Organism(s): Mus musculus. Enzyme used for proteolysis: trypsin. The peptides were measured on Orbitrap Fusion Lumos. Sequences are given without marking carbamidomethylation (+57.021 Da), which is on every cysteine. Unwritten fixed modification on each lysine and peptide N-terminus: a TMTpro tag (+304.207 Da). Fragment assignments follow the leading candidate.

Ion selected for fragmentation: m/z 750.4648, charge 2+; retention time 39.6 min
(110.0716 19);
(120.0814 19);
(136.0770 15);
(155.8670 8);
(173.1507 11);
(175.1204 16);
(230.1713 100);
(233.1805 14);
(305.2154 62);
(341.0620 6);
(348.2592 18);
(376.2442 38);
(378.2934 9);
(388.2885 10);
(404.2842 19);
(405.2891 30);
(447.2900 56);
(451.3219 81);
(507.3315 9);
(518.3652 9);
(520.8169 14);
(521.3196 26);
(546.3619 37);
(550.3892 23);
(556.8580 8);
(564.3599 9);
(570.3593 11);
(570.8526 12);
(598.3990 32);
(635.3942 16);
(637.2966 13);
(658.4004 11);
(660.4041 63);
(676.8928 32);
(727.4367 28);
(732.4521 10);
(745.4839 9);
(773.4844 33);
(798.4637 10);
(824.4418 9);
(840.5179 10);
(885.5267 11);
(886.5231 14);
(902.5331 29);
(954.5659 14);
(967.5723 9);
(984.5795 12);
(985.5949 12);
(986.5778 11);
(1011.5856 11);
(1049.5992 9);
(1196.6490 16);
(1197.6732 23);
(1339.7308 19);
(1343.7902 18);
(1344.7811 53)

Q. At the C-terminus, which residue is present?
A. Lysine, i.e. K.

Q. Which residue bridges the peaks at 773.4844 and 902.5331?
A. A difference of 129.0487 is observed; it matches glutamate (E), residue mass 129.0426.

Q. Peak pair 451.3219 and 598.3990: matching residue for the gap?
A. The separation is 147.0771, consistent with phenylalanine (F) at residue mass 147.0684.

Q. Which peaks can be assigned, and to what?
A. y1 451.32 | y2 598.40 | y3 727.44 | y4 840.52 | y5 954.57 | b2 447.29 | b3 546.36 | b4 660.40 | b5 773.48 | b6 902.53 | b7 1049.60 | a1 348.26 | a3 518.37 | Imm-F 120.08 | cleaved tag 305.22

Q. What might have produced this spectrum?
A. AAVNIEFK [0.90]

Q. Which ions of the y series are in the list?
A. y1, y2, y3, y4 and y5.